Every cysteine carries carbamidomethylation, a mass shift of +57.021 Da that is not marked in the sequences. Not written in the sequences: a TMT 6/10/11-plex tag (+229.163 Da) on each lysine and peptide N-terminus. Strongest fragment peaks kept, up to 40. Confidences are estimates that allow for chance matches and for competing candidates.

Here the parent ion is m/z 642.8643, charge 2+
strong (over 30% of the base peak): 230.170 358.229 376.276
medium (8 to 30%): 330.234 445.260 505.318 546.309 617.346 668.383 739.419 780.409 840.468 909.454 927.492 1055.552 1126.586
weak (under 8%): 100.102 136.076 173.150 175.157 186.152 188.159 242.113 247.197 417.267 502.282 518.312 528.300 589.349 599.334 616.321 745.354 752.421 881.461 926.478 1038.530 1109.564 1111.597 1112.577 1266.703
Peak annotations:
ion	m/z
imm Y	136.076
cleaved tag	230.170
a1	330.234
b1	358.229
y1	376.276
a2	417.267
b2	445.260
y2	505.318
a3	518.312
b3-H2O	528.300
b3	546.309
a4	589.349
b4-H2O	599.334
b4	617.346
y3	668.383
y4	739.419
b5	780.409
y5	840.468
a6	881.461
b6	909.454
y6	927.492
Proposed peptides:
1) QSTAYEK 99%
PTMs: only the fixed ones; Chemical formula: C51[13C]8H95N11[15N]2O18; Monoisotopic mass: 1283.7127 Da; Precursor mass error: +1.0 ppm; Share of listed intensity explained: 79%; Cleavages seen: 6 of 6; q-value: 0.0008; Protein's organism: Homo sapiens; Residues whose order the peaks leave open: none

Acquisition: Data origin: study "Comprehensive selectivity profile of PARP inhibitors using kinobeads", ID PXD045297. Organism: Homo sapiens. Sample details: material: lysate mix of HEK293, K-562, HepG2 cells and placenta; method: kinobeads pull-down, TMT labelled. Digested with trypsin.